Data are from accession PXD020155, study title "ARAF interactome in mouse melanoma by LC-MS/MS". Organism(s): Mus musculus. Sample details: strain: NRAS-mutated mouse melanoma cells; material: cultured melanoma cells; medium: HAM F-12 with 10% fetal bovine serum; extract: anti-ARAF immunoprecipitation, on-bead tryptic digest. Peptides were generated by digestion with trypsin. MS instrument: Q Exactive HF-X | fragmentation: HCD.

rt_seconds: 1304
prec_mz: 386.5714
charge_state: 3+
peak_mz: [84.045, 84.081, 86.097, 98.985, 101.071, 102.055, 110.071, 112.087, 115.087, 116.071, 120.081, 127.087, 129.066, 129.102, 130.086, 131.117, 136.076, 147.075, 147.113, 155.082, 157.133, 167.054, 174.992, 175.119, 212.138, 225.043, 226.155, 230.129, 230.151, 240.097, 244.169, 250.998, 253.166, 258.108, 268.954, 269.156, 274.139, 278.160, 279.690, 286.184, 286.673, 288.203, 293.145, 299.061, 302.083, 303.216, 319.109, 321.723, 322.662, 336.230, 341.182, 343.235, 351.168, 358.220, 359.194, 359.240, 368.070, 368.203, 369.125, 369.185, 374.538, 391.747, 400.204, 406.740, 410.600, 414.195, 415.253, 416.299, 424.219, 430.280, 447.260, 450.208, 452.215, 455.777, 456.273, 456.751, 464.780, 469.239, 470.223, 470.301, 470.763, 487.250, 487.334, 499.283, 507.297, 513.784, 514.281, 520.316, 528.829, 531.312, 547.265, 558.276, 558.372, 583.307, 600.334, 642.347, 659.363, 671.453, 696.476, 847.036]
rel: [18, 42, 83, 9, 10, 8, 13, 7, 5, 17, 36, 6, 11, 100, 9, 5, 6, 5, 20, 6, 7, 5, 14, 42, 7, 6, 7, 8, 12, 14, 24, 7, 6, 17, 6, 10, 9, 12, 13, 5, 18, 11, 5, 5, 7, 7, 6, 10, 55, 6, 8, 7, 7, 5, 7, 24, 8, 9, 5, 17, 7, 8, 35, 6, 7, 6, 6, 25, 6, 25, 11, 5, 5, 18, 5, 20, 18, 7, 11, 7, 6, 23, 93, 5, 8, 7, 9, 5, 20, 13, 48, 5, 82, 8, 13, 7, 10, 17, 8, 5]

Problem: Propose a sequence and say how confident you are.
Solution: TKEQLAALRK
Probability correct: 99%
Next best: none close

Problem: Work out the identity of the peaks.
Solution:
- y1+, 147.113
- y2+, 303.216
- y3+, 416.299
- y4+, 487.334
- y4++, 244.169
- y5+, 558.372
- y5++, 279.690
- y6+, 671.453
- y6++, 336.230
- y8++, 464.780
- y9++, 528.829
- b2+, 230.151
- b3+, 359.194
- b4+, 487.250
- b5+, 600.334
- y1-H2O+, 129.102
- y1-NH3+, 130.086
- y2-NH3+, 286.184
- y4-NH3+, 470.301
- y7-NH3++, 391.747
- y8-H2O++, 455.777
- y8-NH3++, 456.273
- y9-NH3++, 520.316
- b2-H2O+, 212.138
- b3-H2O+, 341.182
- b4-H2O+, 469.239
- b4-NH3+, 470.223
- b5-NH3+, 583.307
- internal KEQL, 499.283
- immonium E-H2O, 84.045
- immonium K-NH3, 84.081
- immonium L/I, 86.097
- immonium Q, 101.071
- immonium E, 102.055
- immonium R-NH3, 112.087

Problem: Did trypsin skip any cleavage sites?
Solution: Yes; the enzyme missed 2, after K2 and R9.